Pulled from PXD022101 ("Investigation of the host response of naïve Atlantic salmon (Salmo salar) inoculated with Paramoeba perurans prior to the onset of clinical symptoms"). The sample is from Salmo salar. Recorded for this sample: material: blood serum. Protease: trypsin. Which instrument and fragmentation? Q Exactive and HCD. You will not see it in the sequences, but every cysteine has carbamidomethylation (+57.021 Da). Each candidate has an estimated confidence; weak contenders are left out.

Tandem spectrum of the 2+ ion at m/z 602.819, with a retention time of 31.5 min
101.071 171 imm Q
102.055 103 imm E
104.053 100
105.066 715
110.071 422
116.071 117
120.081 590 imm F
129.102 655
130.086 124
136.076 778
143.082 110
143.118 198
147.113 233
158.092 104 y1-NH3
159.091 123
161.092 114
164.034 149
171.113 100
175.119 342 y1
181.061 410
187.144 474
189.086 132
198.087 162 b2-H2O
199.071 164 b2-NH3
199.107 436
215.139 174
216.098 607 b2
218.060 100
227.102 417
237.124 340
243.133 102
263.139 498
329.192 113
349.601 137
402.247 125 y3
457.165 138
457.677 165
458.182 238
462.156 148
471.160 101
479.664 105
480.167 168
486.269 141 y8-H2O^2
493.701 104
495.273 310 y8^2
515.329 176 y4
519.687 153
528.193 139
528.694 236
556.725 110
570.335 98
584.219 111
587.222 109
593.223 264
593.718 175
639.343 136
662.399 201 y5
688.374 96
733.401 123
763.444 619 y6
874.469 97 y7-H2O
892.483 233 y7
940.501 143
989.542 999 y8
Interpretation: SQPETFINIR
Confidence: 0.99
Runners-up: none
Formula: C53H85N15O17
Calculated mass: 1203.6248 Da
Cleavages seen: 7 of 9
Neutral mass: 1203.623 Da
Termini: one end was not made by the enzyme